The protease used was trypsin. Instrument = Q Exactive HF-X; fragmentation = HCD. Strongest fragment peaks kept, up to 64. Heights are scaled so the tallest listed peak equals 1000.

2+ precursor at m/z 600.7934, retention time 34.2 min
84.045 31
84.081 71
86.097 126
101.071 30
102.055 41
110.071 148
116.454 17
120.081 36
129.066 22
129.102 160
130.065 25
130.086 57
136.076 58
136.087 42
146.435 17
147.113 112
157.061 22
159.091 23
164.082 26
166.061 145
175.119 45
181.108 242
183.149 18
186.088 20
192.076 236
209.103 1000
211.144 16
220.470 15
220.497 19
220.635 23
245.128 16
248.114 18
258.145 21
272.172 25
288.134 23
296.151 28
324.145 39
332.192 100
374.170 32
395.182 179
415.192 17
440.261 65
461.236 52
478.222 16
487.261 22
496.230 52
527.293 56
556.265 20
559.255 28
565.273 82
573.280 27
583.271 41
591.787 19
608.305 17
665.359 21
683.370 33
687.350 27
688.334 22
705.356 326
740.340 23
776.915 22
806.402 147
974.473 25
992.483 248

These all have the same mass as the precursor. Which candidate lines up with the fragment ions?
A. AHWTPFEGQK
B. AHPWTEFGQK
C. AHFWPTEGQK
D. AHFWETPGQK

Answer: A (AHWTPFEGQK).

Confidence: very high
Fragment ions: 147.113 -> y1, 332.192 -> y3, 461.236 -> y4, 608.305 -> y5, 705.356 -> y6, 806.402 -> y7, 992.483 -> y8, 565.273 -> y9++, 209.103 -> b2, 395.182 -> b3, 496.230 -> b4, 129.102 -> y1-H2O, 130.086 -> y1-NH3, 258.145 -> y2-NH3, 687.350 -> y6-H2O, 688.334 -> y6-NH3, 974.473 -> y8-H2O, 556.265 -> y9-H2O++, 478.222 -> b4-H2O, 181.108 -> a2, 591.787 -> parent-H2O++, 186.088 -> internal GQ, 245.128 -> internal PF, 288.134 -> internal WT, 296.151 -> internal HW-CO, 324.145 -> internal HW, 374.170 -> internal PFE, 84.045 -> imm E-H2O, 84.081 -> imm K-NH3, 101.071 -> imm Q, 102.055 -> imm E, 110.071 -> imm H, 120.081 -> imm F, 159.091 -> imm W